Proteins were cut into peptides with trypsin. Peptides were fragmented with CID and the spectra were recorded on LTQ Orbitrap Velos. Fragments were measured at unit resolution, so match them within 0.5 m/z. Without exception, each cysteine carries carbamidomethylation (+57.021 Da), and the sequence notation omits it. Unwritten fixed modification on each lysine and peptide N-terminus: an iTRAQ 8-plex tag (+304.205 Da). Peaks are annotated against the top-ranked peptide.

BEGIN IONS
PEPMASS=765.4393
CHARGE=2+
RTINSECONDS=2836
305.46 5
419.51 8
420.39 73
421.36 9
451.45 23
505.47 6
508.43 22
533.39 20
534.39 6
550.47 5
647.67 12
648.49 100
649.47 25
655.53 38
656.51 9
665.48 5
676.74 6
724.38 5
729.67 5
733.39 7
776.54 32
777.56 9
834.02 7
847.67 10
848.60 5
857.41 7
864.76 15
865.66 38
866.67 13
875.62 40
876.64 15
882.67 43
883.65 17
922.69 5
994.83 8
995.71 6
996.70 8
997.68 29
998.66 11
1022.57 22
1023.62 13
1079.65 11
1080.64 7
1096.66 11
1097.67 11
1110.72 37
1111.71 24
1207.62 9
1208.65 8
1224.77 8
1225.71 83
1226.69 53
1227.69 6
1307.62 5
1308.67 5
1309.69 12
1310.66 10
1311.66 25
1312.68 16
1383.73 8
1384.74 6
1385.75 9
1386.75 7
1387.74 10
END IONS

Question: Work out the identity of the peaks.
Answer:
mz,ion
451.45,y1 +K
508.43,y2 +G
655.53,y3 +F
882.67,y5 +QV
997.68,y6 +D
1110.72,y7 +I
420.39,b1 +D
533.39,b2 +I
648.49,b3 +D
776.54,b4 +Q
875.62,b5 +V
1022.57,b6 +F
1079.65,b7 +G
865.66,y5-NH3
505.47,a2
421.36,b1 isotope
534.39,b2 isotope
649.47,b3 isotope
656.51,y3 isotope
777.56,b4 isotope
866.67,y5-NH3 isotope
876.64,b5 isotope
883.65,y5 isotope
998.66,y6 isotope
1023.62,b6 isotope
1080.64,b7 isotope
1111.71,y7 isotope

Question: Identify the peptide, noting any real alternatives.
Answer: DIDQVFGK
Match probability: 99%

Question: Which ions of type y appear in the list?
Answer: y1, y2, y3, y5, y6 and y7.

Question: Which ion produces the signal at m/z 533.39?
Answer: m/z 533.39 is identified as b2, representing the first 2 residues (DI), charge 1+.

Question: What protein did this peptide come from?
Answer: DNA-binding protein SMUBP-2 (Ighmbp2, Q9EQN5, Rattus norvegicus), residues 298 to 305.

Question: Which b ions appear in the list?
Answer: b1, b2, b3, b4, b5, b6 and b7.